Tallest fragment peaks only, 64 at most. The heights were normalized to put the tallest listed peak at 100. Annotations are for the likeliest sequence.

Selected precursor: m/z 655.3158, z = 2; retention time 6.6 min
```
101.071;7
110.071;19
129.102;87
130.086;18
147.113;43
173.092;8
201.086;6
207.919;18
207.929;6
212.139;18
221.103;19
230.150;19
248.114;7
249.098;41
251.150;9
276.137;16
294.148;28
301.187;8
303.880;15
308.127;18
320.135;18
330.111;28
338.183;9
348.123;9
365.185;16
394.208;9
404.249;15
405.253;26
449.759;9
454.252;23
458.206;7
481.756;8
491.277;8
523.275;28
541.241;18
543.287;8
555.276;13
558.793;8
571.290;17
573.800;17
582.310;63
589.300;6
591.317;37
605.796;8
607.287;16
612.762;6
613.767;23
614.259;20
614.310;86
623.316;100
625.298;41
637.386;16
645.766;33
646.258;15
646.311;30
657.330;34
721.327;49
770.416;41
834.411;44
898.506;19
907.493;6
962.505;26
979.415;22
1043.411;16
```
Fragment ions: [(147.113, "y1"), (294.148, "y2"), (365.185, "y3"), (607.287, "y5"), (721.327, "y6"), (834.411, "y7"), (962.505, "y8"), (481.756, "y8^2"), (555.276, "y9^2"), (201.086, "b2"), (348.123, "b3"), (589.300, "b5"), (129.102, "y1-H2O"), (130.086, "y1-NH3"), (230.150, "y2-CH4SO"), (276.137, "y2-H2O"), (301.187, "y3-CH4SO"), (543.287, "y5-CH4SO"), (657.330, "y6-CH4SO"), (770.416, "y7-CH4SO"), (898.506, "y8-CH4SO"), (449.759, "y8-CH4SO^2"), (523.275, "y9-CH4SO^2"), (330.111, "b3-H2O"), (458.206, "b4-H2O"), (571.290, "b5-H2O"), (173.092, "a2"), (623.316, "prec-CH4SO^2"), (646.311, "prec-H2O^2"), (101.071, "Q immonium")]
ID: EAM[+15.9949]KLNNQAM[+15.9949]K
Match confidence: 0.99
Formula: C52H92N16O19S2
Monoisotopic mass: 1308.6166 Da
Precursor error: +0.3 ppm
Explained intensity: 51%
Source protein: Optineurin (OPTN, Q96CV9)
Protein positions: 56-66

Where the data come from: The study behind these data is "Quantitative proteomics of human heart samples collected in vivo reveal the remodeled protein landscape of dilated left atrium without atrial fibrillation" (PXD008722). organism=Homo sapiens. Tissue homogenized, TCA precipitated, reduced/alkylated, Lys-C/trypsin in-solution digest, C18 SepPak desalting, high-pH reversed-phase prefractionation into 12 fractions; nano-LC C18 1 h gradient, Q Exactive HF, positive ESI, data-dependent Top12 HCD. Conditions of this sample: material: right atrium biopsy; clinical group: mitral valve regurgitation; fraction: 1. The proteins were cleaved with trypsin. MS/MS fragmentation: HCD.